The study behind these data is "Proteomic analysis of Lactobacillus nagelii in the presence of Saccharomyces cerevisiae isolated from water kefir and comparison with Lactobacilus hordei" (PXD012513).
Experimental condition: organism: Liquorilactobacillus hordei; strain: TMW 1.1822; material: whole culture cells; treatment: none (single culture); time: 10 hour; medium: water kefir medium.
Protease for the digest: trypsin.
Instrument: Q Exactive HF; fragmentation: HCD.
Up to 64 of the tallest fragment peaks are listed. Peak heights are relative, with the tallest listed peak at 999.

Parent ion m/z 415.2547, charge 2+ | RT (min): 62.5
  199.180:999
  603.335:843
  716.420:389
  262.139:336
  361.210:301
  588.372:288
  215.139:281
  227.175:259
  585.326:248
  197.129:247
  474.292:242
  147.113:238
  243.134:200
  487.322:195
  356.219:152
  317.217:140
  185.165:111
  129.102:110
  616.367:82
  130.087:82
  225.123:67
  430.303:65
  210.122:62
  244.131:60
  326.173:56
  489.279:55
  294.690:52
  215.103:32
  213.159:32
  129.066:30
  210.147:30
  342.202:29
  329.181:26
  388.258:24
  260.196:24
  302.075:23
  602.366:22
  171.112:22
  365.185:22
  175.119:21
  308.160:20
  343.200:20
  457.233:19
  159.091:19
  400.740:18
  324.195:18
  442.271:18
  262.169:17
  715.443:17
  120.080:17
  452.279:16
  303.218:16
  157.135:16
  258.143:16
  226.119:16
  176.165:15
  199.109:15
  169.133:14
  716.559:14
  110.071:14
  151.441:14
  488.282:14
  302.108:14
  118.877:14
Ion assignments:
129.102	y1-H2O
130.087	y1-NH3
147.113	y1
185.165	int(IV-CO)
199.180	a2
213.159	int(IV)
215.103	int(VD)
227.175	b2
244.131	y2-H2O
262.139	y2
324.195	int(EIV-H2O)
342.202	int(EIV)
343.200	y3-H2O
356.219	b3
361.210	y3
457.233	int(EIVD)
474.292	y4
585.326	y5-H2O
603.335	y5
716.420	y6
Candidate: LLEIVDK (firm, 99%)
Molecular formula: C38H68N8O12
Calculated mass: 828.4957 Da
Error: -1.0 ppm
Share of listed intensity explained: 66%
Bonds covered: 6 of 6
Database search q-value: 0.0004
Precursor neutral mass: 828.495 Da
Probable second peptide in the scan: EITGLGLK, charge 2, m/z 415.75; its peaks: b2 243.134, y2 260.196, y3 317.217, y4 430.303, y5 487.322, y6 588.372